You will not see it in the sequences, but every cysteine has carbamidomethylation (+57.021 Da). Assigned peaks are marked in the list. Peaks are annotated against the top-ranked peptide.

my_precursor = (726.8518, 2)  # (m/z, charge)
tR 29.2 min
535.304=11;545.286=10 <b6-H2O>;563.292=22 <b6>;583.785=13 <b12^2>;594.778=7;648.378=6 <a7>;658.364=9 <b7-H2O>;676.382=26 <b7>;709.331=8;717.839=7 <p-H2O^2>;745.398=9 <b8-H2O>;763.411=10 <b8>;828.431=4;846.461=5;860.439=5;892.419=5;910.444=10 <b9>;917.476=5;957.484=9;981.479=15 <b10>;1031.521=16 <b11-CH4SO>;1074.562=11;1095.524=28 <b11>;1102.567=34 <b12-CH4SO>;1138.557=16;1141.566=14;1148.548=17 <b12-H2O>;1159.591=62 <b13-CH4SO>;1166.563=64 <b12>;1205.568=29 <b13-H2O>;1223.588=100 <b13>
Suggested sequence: HTGPGILSM[Oxidation]ANAGPN
Confidence: almost certain, 99%
Also possible: none
Modified residues: oxidation on M9; Chemical formula: C60H97N19O21S; Calculated mass: 1451.6827 Da; Intensity explained: 83%; Bond coverage: 8 of 14; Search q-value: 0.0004; Measured neutral mass: 1451.689 Da; Cleavage: one end was not made by the enzyme

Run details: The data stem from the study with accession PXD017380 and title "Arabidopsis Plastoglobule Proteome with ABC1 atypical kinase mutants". Species of origin: Arabidopsis thaliana. Recorded for this sample: strain: Col-0; time: 2.5 weeks growth; medium: soil, 16 hour photoperiod. The enzyme used for digestion was trypsin. Data acquired on Q Exactive.